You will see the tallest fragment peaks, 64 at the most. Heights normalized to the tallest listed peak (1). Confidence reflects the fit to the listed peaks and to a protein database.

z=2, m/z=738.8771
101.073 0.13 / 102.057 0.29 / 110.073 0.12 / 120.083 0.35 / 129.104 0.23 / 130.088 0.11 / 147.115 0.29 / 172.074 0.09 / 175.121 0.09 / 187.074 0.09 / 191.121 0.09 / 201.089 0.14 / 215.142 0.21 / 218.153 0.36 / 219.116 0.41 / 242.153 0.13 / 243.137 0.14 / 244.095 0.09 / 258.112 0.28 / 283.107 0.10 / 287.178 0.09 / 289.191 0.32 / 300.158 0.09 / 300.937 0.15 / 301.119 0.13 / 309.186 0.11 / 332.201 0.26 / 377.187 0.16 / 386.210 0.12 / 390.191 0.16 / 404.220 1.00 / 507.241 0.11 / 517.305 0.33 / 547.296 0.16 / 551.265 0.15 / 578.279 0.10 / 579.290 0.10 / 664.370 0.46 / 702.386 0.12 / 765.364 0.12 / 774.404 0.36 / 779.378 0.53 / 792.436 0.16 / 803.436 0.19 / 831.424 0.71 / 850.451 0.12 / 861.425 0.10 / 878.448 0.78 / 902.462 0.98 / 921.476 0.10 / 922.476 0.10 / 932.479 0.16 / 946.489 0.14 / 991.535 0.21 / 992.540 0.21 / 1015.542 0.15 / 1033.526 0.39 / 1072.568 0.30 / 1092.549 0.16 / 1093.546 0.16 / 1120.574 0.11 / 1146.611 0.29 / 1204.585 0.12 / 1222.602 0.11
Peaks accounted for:
175.121  y1 +R
507.241  y5
578.279  y6 +A
774.404  y8 +PV
831.424  y9 +G
902.462  y10 +A
1015.542  y11 +I
1072.568  y12 +G
201.089  b2 +AE
258.112  b3 +G
242.153  int GIA
102.057  imm E
120.083  imm F
Candidates: {"AEGFGIAGPVAGMSGR": "99%"}
Modifications: none | Chemical formula: C63H101N19O20S | Calculated mass: 1475.7191 Da | Mass error: +13.9 ppm | Share of listed intensity explained: 27% | Cleavages seen: 10 of 15 | Organism: Leuconostoc gelidum | Observed mass: 1475.740 Da | Peptide ends: one end was not made by the enzyme

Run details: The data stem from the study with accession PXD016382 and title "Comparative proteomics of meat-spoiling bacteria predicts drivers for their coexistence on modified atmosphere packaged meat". Experimental condition: material: bacterial cells; medium: meat simulation medium; time: exponential growth phase. Enzyme: trypsin. How were the spectra acquired? On Q Exactive HF-X, using HCD.